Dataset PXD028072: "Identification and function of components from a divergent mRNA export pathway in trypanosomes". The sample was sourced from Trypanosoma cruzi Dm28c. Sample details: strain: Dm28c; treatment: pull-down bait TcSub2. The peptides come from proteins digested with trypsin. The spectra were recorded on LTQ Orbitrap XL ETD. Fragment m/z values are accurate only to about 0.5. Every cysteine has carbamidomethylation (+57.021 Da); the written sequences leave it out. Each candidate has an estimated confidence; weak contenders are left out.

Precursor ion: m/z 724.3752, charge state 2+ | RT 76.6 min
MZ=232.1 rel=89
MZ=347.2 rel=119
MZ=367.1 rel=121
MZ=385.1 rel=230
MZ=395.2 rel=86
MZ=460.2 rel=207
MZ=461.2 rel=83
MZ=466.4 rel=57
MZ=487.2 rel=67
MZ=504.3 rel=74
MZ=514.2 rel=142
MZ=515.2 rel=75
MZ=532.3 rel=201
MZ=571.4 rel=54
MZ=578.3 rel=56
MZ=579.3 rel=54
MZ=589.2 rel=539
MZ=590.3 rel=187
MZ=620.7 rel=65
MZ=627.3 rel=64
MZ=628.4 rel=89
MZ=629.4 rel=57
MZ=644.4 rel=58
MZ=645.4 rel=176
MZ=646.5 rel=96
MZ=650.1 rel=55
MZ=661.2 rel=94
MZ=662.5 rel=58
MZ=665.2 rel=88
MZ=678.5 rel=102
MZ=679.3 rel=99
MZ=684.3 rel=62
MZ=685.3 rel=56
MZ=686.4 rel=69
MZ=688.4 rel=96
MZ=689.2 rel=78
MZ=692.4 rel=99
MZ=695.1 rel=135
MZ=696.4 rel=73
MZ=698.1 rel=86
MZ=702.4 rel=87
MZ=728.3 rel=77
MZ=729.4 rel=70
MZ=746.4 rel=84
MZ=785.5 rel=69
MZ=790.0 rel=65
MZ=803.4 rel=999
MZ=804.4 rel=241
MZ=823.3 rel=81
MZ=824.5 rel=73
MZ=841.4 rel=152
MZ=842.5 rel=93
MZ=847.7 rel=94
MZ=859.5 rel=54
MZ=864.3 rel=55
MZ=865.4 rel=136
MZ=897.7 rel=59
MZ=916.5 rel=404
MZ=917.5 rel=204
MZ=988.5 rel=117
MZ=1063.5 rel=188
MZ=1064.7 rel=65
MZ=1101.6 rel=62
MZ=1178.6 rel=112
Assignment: [Acetyl]-LNDFLTLELDGR
Confidence in the match: likely
What each peak is:
y7: 803.4
y5: 589.2
y8: 916.5
y7 13C: 804.4
b3: 385.1
y4: 460.2
y8 13C: 917.5
b4 or y9^2: 532.3
y9: 1063.5
y5 13C: 590.3
b5: 645.4
b7-H2O: 841.4
b4-H2O: 514.2
b3-H2O: 367.1
y3: 347.2
b8: 988.5
y10: 1178.6
b5 13C: 646.5
b7-H2O 13C: 842.5
y2: 232.1
b5-NH3: 628.4
y6: 702.4
b6: 746.4
y4 13C: 461.2
b6-H2O: 728.3
a4: 504.3
y7-H2O: 785.5
b5-H2O: 627.3
b9: 1101.6
y6-H2O: 684.3
y5-H2O: 571.4
b7: 859.5